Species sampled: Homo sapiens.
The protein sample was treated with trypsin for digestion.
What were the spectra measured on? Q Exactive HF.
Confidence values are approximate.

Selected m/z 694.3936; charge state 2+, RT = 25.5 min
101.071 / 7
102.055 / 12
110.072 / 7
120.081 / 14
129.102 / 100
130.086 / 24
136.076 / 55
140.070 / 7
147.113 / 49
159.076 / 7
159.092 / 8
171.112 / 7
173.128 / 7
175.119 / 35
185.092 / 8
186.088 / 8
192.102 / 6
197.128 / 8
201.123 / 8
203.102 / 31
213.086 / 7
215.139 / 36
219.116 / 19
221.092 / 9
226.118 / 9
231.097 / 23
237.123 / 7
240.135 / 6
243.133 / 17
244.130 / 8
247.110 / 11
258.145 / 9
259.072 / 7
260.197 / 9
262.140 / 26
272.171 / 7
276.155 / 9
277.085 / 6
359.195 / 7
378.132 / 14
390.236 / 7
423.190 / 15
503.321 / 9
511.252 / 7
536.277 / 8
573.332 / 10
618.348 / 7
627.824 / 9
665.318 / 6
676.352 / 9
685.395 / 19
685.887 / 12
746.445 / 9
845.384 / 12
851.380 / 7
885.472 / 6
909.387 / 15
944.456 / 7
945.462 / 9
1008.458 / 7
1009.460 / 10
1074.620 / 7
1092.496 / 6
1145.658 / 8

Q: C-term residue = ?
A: Lysine, K.

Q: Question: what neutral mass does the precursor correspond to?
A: With 1.00728 as the proton mass, (m/z − 1.00728) × 2 = 1386.773 Da.

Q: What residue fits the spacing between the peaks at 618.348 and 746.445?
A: The spacing of 128.097 matches lysine (K), whose residue mass is 128.095.

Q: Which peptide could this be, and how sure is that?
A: ELANTIKN(+0.98)IKDK [very high, 99%]

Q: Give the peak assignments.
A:
- y1-H2O, 129.102
- y1, 147.113
- a2, 215.139
- y2, 262.140
- y1-NH3, 130.086
- parent-H2O++, 685.395
- b2, 243.133
- parent-NH3++, 685.887
- a1, 102.055
- y10++, 573.332
- y4, 503.321
- y6, 746.445
- y2-H2O, 244.130
- y10, 1145.658
- y5, 618.348
- y3, 390.236
- b5-H2O, 511.252
- y9, 1074.620
- b8, 885.472

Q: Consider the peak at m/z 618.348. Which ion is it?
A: The signal at m/z 618.348 is annotated y5: the last 5 residues (NIKDK), charge 1+.

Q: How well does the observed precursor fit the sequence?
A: Against the calculated m/z of 694.3932, the error is +0.6 ppm.